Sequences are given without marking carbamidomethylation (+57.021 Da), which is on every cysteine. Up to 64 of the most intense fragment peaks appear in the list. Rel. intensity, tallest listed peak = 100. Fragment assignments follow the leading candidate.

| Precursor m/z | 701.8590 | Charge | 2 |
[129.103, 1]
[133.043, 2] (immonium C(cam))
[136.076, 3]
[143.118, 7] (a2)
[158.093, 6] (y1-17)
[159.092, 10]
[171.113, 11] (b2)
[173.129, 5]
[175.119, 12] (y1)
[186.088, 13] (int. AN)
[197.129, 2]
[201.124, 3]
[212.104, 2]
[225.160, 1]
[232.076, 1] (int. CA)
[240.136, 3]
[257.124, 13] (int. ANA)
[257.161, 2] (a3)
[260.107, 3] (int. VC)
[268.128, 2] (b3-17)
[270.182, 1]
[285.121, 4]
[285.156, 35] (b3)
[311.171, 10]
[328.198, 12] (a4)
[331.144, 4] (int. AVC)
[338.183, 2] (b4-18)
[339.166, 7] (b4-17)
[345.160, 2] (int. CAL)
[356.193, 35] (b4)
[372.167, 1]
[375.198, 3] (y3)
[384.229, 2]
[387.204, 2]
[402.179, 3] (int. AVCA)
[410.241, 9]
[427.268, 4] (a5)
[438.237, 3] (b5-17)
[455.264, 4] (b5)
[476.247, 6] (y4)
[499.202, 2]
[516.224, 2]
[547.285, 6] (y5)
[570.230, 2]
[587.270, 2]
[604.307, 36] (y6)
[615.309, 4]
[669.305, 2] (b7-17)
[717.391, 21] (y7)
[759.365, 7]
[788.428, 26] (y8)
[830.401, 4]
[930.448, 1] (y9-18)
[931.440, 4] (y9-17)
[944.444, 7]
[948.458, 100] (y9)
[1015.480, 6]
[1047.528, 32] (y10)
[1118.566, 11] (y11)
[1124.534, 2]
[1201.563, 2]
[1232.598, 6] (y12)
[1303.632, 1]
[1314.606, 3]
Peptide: VANAVCALGATAER
Confidence: very high
Mods: only the fixed ones
Share of listed intensity explained: 81%
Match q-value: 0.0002
Taxon: Sordaria macrospora
Observed mass: 1401.703 Da

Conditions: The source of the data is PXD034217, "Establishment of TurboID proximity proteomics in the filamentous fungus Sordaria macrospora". Sample source (organism): Sordaria macrospora. Sample details: material: mycelium; medium: Sordaria Westergaard's medium with 50 nM biotin and 40 mg/L arginine; time: 4 days growth; treatment: biotin boost 10 µM, 30 min; extract: biotin affinity purification (Strep-Tactin). Protease used: trypsin. The instrument in this experiment was Q Exactive HF. Where isotope peaks gave a fragment's charge, it was converted to its singly charged m/z.